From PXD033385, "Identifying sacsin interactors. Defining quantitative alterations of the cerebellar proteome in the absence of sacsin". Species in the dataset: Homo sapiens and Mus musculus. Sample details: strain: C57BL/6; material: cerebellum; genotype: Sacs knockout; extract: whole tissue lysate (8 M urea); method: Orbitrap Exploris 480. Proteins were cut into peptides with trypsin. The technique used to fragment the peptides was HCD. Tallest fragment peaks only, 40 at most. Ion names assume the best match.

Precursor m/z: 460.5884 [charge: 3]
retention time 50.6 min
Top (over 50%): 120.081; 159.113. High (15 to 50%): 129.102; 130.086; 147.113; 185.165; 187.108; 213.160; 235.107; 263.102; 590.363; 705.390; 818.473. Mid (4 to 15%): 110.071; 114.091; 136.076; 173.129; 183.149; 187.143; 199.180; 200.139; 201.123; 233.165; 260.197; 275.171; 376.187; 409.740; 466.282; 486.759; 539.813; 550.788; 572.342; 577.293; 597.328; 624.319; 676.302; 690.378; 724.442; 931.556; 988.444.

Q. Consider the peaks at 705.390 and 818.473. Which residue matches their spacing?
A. It works out to 113.083, which fits leucine or isoleucine (L/I) (residue mass 113.084).

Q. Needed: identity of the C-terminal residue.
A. Lysine, K.

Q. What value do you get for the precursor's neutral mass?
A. Take the m/z, subtract 1.00728, multiply what remains by 3, and you get 1378.743 Da.

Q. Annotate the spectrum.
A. a2+ = 159.11; Imm-F = 120.08; y1-H2O+ = 129.10; y7+ = 818.47; y6+ = 705.39; int(DF) = 263.10; int(DF-CO) = 235.11; y1+ = 147.11; b2+ = 187.11; y5+ = 590.36; y1-NH3+ = 130.09; y8+ = 931.56; int(DFL) = 376.19; y10++ = 597.33; y8++ = 466.28; int(SL) = 201.12; y7++ = 409.74; int(SL-CO) = 173.13; precursor++ = 690.38; y3-NH3++ = 200.14; y9++ = 539.81

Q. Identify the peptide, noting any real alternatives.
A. SVDFLLDSSLRK (very high, 99%)

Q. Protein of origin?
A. Mitochondrial fission process protein 1 (MTFP1, Q9UDX5, Homo sapiens), residues 144 to 155; number of other genes with the same peptide: 1.

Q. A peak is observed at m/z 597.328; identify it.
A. mz=597.328; ion=y10++; description=the last 10 residues (DFLLDSSLRK), charge 2+